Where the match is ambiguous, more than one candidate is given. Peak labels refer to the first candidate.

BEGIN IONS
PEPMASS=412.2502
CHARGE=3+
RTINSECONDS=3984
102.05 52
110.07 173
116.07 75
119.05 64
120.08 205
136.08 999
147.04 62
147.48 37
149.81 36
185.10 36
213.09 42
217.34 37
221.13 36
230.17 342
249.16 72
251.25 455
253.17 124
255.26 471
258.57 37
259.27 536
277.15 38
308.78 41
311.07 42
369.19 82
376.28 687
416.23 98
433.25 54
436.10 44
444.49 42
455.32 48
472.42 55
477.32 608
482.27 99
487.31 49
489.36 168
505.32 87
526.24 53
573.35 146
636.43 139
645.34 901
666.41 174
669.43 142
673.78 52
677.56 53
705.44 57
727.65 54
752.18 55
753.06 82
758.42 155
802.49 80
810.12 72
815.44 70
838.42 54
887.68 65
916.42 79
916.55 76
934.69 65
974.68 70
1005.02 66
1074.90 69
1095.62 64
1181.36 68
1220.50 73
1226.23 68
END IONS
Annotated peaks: 376.28 (y1 +K[+229.1629]), 477.32 (y2 +T), 705.44 (y4 +DI), 802.49 (y5 +P), 277.15 (b2 +YL), 433.25 (b3 +R), 645.34 (b5 +PD), 758.42 (b6 +I), 416.23 (b3-NH3), 249.16 (a2), 213.09 (PD internal), 369.19 (RPD internal), 482.27 (LRPD internal), 136.08 (imm. Y), 230.17 (whole tag)
Ranked matches:
- YLRPDITK[+229.1629] (confidence 0.99)
Precursor mass error: +0.3 ppm
Matched intensity: 47%
Bonds covered: 6 of 7
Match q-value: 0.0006
Precursor neutral mass: 1233.729 Da

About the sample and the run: Sample from Mytilus galloprovincialis. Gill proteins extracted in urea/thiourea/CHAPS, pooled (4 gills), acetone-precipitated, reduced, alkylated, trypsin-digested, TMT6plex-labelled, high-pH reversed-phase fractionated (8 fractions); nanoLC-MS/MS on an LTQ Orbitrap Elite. Sample conditions: run type: fraction series; material: gills; mixed conditions: control, solvent control (acetone) and TDCPP 10 µg/L at 7 and 28 days; extract: high pH reversed-phase peptide fraction; fraction: fraction 4. Proteolysis: trypsin. MS used: LTQ Orbitrap Elite.